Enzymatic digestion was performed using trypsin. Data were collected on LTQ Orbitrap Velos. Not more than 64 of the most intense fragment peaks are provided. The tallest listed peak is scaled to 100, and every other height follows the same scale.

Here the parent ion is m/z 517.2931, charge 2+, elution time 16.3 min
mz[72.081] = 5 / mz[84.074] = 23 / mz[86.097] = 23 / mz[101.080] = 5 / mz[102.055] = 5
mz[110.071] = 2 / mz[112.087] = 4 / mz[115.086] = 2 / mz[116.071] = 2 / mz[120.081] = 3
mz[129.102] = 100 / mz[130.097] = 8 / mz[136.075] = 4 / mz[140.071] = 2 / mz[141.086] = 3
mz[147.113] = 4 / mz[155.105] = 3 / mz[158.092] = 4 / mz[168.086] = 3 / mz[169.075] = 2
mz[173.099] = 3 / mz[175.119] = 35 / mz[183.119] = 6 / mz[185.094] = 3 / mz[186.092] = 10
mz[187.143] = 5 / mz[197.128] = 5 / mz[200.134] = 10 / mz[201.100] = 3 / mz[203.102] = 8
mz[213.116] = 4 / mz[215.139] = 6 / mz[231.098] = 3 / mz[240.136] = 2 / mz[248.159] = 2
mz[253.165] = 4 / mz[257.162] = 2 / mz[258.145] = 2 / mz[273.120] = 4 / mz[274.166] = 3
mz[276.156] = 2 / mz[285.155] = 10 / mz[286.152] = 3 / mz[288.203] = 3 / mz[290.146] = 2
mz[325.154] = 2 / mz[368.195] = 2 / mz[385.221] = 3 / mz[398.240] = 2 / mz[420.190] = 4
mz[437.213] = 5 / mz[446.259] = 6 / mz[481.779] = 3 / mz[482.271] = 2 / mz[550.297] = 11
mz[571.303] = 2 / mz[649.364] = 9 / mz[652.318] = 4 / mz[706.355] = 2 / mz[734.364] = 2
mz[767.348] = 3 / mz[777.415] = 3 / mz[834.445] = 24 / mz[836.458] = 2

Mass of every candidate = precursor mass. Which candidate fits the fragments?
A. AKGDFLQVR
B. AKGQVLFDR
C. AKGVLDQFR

B. Matches (b and y ions) = 5 for A, 10 for B and 5 for C.

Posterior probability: 99%
Explained peaks: y1 (175.119) | y7 (834.445) | Imm-L/I (86.097) | y4 (550.297) | int. GQV (285.155) | y5 (649.364) | Imm-V (72.081) | y3 (437.213) | y2-NH3 (273.120) | y3-NH3 (420.190) | Imm-R-NH3 (112.087) | y1-NH3 (158.092) | b4 (385.221) | Imm-F (120.081) | y8^2 (481.779) | y6 (777.415) | y2 (290.146) | b3-NH3 (240.136) | b4-NH3 (368.195) | int. GQVL (398.240) | b3 (257.162)